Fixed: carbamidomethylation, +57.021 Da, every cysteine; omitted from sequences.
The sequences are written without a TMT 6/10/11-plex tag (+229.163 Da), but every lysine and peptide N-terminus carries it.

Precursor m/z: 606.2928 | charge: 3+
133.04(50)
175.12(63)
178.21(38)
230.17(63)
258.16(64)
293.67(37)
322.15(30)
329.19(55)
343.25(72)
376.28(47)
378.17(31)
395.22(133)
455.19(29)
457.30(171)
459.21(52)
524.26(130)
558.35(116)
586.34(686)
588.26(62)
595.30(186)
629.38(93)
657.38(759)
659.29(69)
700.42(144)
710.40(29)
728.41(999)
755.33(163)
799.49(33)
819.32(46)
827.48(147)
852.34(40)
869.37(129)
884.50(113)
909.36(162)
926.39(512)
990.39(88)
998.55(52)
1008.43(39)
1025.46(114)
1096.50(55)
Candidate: LNEAAVGNCAEHM[Oxidation]R (0.99)
PTMs: oxidation on M13; Monoisotopic mass: 1815.8559 Da; Mass error: +0.4 ppm; Explained intensity: 92%; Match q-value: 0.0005; From protein: Coiled-coil-helix-coiled-coil-helix domain-containing protein 5 (Chchd5, Q9CQP3); Location: 71-84; Species: Mus musculus; Neutral mass: 1815.857 Da
Annotation:
133.04(50) <immonium C(cam)>
175.12(63) <y1>
178.21(38) <none>
230.17(63) <cleaved tag>
258.16(64) <y2-64>
293.67(37) <none>
322.15(30) <y2>
329.19(55) <none>
343.25(72) <b1>
376.28(47) <none>
378.17(31) <none>
395.22(133) <y3-64>
455.19(29) <none>
457.30(171) <b2>
459.21(52) <y3>
524.26(130) <y4-64>
558.35(116) <a3>
586.34(686) <b3>
588.26(62) <y4>
595.30(186) <y5-64>
629.38(93) <a4>
657.38(759) <b4>
659.29(69) <y5>
700.42(144) <a5>
710.40(29) <b5-18>
728.41(999) <b5>
755.33(163) <y6-64>
799.49(33) <a6>
819.32(46) <y6>
827.48(147) <b6>
852.34(40) <none>
869.37(129) <y7-64>
884.50(113) <b7>
909.36(162) <none>
926.39(512) <y8-64>
990.39(88) <y8>
998.55(52) <b8>
1008.43(39) <none>
1025.46(114) <y9-64>
1096.50(55) <y10-64>

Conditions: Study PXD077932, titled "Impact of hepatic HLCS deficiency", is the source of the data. Taxon: Mus musculus. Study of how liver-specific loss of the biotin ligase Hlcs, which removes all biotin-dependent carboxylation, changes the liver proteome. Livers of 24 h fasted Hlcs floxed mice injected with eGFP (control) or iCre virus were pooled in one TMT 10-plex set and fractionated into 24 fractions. Experimental condition: run type: fraction series; material: liver; genotype: Hlcs floxed; time: 24 h fasted; tmt mix: eGFP-injected control and iCre-injected Hlcs liver knockout; fraction: 22. Enzyme: trypsin. Instrument and fragmentation method: Orbitrap Fusion Lumos, HCD.